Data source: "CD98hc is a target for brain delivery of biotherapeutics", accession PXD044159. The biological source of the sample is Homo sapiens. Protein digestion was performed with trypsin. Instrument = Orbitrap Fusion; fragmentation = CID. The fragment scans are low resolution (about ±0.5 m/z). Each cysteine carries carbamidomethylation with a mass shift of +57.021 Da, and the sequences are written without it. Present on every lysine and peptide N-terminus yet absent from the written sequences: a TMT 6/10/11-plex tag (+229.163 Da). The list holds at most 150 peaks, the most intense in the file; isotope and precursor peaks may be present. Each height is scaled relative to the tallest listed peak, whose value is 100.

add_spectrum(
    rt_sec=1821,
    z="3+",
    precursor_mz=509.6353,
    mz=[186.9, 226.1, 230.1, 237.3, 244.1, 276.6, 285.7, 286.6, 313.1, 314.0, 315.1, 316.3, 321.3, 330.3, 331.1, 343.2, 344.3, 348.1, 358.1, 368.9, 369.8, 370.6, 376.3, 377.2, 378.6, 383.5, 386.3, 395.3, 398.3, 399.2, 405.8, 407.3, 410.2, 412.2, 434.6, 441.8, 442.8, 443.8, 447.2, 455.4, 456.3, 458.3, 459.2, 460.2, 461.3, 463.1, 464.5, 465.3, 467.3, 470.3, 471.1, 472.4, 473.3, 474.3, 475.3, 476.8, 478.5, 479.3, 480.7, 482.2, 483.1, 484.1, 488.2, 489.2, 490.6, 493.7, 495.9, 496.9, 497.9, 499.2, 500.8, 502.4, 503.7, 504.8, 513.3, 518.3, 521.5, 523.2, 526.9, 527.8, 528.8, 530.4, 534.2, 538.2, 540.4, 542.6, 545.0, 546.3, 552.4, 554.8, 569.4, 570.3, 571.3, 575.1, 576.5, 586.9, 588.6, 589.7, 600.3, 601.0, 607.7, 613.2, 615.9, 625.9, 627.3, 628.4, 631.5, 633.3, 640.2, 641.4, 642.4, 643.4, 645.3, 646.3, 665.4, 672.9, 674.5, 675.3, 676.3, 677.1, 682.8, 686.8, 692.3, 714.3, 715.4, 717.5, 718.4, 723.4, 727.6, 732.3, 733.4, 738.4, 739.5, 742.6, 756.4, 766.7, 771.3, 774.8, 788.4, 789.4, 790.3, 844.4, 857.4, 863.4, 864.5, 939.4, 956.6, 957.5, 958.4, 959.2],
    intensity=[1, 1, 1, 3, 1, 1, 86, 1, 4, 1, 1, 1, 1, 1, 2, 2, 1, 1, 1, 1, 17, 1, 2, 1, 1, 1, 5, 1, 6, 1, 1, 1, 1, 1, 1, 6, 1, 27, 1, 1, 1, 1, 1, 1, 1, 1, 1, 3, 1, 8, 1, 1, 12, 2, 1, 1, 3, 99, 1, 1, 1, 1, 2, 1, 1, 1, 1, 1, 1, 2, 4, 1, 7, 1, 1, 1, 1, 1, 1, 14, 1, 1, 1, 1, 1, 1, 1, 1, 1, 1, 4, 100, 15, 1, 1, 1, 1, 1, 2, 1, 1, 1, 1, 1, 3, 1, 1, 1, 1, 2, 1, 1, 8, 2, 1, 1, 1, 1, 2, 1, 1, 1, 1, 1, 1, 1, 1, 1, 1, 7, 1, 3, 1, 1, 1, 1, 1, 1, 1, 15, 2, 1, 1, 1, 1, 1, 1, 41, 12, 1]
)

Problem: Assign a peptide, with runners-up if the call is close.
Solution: {"QTSVSGPAPPK": "very strong, 98%"}

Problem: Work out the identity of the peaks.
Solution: y2++ (237.3) | y3++ (285.7) | y5++ (369.8) | y1 (376.3) | y1 13C (377.2) | b6-H2O++ (386.3) | y6++ (398.3) | y7++ (441.8) | b7++ (443.8) | b8-H2O++ (470.3) | y2 (473.3) | y2 13C (474.3) | b8++ (479.3) | prec-H2O+++ (503.7) | b9++ (527.8) | y3 (570.3) | y3 13C (571.3) | b4-H2O (627.3) | b4-H2O 13C (628.4) | y4 (641.4) | y4 13C (642.4) | b4 (645.3) | b4 13C (646.3) | b5 (732.3) | b5 13C (733.4) | y5 (738.4) | y5 13C (739.5) | b6 (789.4) | b6 13C (790.3) | b8 (957.5) | b8 13C (958.4)

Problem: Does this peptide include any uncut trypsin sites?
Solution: No missed cleavages.

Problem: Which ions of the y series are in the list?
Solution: y1, y2, y3, y4, y5, y6 and y7.

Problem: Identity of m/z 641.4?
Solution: mz=641.4; ion=y4; description=the last 4 residues (APPK), charge 1+

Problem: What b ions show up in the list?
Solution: b4, b5, b6, b7, b8 and b9.